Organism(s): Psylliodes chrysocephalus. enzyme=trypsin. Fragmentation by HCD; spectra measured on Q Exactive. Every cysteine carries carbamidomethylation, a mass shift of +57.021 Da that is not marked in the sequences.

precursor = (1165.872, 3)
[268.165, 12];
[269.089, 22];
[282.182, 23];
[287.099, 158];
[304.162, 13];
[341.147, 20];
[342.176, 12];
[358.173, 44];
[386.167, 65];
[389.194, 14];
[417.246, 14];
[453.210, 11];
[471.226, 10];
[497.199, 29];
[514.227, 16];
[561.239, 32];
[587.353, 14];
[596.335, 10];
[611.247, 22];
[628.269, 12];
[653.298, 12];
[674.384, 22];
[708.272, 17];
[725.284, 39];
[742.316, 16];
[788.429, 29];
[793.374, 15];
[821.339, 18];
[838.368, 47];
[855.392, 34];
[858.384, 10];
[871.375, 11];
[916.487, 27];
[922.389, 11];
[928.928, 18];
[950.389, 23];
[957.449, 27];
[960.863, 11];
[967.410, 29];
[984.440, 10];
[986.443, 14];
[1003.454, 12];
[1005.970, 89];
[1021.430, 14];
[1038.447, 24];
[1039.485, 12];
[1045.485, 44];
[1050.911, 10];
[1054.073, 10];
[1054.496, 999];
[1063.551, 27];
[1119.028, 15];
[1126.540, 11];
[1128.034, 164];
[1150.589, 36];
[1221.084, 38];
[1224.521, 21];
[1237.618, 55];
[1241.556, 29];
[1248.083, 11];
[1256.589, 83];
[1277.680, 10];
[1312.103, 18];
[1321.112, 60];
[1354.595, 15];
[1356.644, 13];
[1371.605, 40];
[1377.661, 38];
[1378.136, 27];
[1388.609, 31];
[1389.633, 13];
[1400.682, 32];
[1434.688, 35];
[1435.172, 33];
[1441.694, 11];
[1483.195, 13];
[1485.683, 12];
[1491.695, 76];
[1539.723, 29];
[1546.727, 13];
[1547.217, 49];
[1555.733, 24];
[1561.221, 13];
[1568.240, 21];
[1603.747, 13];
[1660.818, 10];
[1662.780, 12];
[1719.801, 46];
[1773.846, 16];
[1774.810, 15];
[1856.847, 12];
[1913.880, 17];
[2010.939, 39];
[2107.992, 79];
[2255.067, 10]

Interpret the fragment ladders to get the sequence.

The precursor m/z of 1165.872 at charge 3+ translates to a neutral mass of 3494.594 Da.

y series | from C-terminus | start H2O + H+ (19.018):
y2 304.162: +285.144 = maybe E + R, or V + W; order not shown
y3 417.246: +113.084 = L/I
y5 587.353: +170.107 = maybe A + V, or G + L/I; order not shown
y6 674.384: +87.031 = S
y7 788.429: +114.045 = N
y8 916.487: +128.058 = Q
y9 1063.551: +147.064 = F
y10 1150.589: +87.038 = S
y11 1237.618: +87.029 = S
y12 1400.682: +163.064 = Y
y14 1662.780: +262.098 = maybe D + F, or M + M; order not shown
y15 1719.801: +57.021 = G
y16 1856.847: +137.046 = H
y17 1913.880: +57.033 = G
y18 2010.939: +97.059 = P
y19 2107.992: +97.053 = P
y20 2255.067: +147.075 = F
Last y -> MH+ (whole peptide): 1240.53 = an open gap

b ions in order from the N-terminus, measured from a proton (1.007):
b 287.099: +286.092 = an open gap
b 386.167: +99.068 = V
b 514.227: +128.060 = Q
b 628.269: +114.042 = N
b 742.316: +114.047 = N
b 855.392: +113.076 = L/I
b 984.440: +129.048 = E
b 1241.556: +257.116 = maybe A + W, or E + Q; order not shown
b 1485.683: +244.127 = maybe F + P, or L/I + M; order not shown

Sequence with mass gaps: [286.092 Da]VQNNLE[257.116 Da]FPPGHG[262.098 Da]YSSFQNS[170.107 Da]L[285.144 Da]. Any L could be I.

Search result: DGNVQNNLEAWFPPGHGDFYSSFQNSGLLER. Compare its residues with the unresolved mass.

The gap of 286.092 is DGN, calculated 286.091.
The gap of 257.116 is AW, calculated 257.116.
The gap of 262.098 is DF, calculated 262.095.
The gap of 170.107 is GL, calculated 170.106.
The gap of 285.144 is ER, calculated 285.144.
The whole peptide comes to 3494.592 Da, against 3494.594 measured.

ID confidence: 99%
Assignments: 1054.496 y19²⁺; 1128.034 y20²⁺; 287.099 b3; 1005.970 y18²⁺; 1256.589 y22²⁺; 2107.992 y19; 1491.695 y26²⁺; 386.167 b4; 1321.112 y23²⁺; 1237.618 y11; 1547.217 y27-NH3²⁺; 838.368 b8-NH3; 1719.801 y15; 358.173 a4; 1045.485 y19-H2O²⁺; 1371.605 b12-NH3; 725.284 b7-NH3; 2010.939 y18; 1377.661 y24²⁺; 1150.589 y10; 1434.688 y25²⁺; 855.392 b8; 1400.682 y12; 561.239 PPGHGD internal; 788.429 y7; 497.199 b5-NH3; 1241.556 b11; 967.410 b9-NH3; 916.487 y8; 957.449 y17²⁺; 1063.551 y9; 1038.447 b10-NH3; 1555.733 y27²⁺; 611.247 b6-NH3; 674.384 y6; 269.089 b3-H2O; 1224.521 b11-NH3; 1312.103 y23-H2O²⁺; 928.928 y16²⁺; 1913.880 y17; 514.227 b5; 742.316 b7; 1119.028 y20-H2O²⁺; 1354.595 b24²⁺; 417.246 y3; 389.194 PPGH internal; 587.353 y5; 304.162 y2; 1546.727 y27-H2O²⁺; 1483.195 y26-NH3²⁺; 342.176 NVQ internal; 1662.780 y14; 1856.847 y16; 1485.683 b13; 628.269 b6; 1248.083 y22-NH3²⁺; 2255.067 y20; 984.440 b9